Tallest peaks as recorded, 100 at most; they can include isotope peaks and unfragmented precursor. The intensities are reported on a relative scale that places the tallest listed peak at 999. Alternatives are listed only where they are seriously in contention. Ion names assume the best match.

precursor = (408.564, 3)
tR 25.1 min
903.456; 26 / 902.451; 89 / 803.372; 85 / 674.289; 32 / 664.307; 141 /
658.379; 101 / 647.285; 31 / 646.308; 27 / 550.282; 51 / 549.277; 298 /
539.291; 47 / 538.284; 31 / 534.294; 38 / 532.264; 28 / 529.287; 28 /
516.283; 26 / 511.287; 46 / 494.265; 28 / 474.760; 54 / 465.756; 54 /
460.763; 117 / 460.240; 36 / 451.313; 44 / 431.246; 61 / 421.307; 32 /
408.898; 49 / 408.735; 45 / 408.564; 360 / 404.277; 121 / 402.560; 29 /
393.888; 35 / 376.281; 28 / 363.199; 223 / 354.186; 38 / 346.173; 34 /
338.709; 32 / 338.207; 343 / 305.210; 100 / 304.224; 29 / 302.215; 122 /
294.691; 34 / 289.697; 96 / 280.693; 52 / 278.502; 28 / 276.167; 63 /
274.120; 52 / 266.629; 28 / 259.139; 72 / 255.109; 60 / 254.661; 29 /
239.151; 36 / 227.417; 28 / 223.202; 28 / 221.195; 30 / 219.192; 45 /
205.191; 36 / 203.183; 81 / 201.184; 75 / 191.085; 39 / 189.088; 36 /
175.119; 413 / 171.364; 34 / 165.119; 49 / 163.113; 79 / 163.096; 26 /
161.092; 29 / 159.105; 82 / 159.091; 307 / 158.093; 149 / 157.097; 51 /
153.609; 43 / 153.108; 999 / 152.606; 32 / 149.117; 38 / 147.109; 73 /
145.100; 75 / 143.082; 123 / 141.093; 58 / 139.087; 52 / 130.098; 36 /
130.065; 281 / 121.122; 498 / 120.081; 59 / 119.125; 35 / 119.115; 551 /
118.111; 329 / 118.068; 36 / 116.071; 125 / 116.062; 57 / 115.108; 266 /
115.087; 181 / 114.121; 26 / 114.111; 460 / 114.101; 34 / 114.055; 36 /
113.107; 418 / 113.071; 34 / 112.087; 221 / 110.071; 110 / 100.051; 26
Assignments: 119.12 [reporter], 121.12 [reporter], 114.11 [reporter], 113.11 [reporter], 175.12 [y1], 408.56 [p³⁺], 338.21 [b3²⁺], 118.11 [reporter], 159.09 [immonium W], 549.28 [y4], 115.11 [reporter], 363.20 [y3], 112.09 [immonium R-NH3], 158.09 [y1-NH3], 664.31 [y5], 404.28 [b1], 658.38 [b3-NH3], 305.21 [tag ion], 803.37 [y6-NH3], 259.14 [y2-NH3], 276.17 [y2], 431.25 [b4²⁺], 474.76 [b5²⁺], 465.76 [b5-H2O²⁺], 280.69 [b2²⁺], 550.28 [y4 13C], 408.90 [p³⁺ 13C], 114.10 [reporter], 346.17 [y3-NH3], 338.71 [b3²⁺ 13C], 647.29 [y5-NH3], 402.56 [p-H2O³⁺], 376.28 [a1], 266.63 [y4-NH3²⁺], 114.12 [reporter], 516.28 [b6-H2O²⁺]
Peptide matches:
- [iTRAQ8plex]-VRDWSTR (confident)
Molecular formula: C46[13C]7H86N17[15N]O15 | Monoisotopic mass: 1222.6725 Da | Bonds covered: 6 of 6 | Residues whose order the peaks leave open: none

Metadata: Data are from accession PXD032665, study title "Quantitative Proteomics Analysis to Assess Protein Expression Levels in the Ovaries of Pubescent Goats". The specimen is from Capra hircus. Experimental condition: strain: Anhui white goat; material: ovary; itraq mix: prepubertal and pubertal ovaries. Protease: trypsin. Acquired on Q Exactive HF.